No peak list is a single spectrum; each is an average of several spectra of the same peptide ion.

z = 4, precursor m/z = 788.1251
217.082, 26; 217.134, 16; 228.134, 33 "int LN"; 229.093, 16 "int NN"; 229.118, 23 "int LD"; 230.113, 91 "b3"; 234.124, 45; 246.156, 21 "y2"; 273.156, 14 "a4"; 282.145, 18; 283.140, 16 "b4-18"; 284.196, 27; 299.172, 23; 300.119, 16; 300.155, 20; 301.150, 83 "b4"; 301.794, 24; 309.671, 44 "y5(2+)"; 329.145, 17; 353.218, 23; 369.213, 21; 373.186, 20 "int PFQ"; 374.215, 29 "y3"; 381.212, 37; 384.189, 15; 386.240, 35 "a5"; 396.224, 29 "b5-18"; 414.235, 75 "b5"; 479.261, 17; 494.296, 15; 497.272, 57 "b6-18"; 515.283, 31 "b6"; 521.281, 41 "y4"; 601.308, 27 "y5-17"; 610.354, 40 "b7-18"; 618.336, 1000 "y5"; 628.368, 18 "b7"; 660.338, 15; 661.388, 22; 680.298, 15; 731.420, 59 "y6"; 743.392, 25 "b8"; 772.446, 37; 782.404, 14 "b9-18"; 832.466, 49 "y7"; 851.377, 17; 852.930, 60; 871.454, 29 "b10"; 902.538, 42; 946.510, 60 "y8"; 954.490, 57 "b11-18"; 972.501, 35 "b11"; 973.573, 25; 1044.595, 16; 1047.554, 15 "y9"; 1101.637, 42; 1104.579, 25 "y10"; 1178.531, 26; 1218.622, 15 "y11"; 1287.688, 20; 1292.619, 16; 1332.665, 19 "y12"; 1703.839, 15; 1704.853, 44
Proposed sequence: TGAALTLDGATFSS(ph)ETTLNNGTNTIPFQAR, probability 0.25; else TGAALTLDGATFS(ph)SETTLNNGTNTIPFQAR, probability 0.25; else TGAALTLDGATFSSET(ph)TLNNGTNTIPFQAR, probability 0.25; else TGAALTLDGATFSSETT(ph)LNNGTNTIPFQAR, probability 0.20
The peaks do not settle the modification site.

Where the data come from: The sample is from Escherichia coli. Fragmentation type: HCD.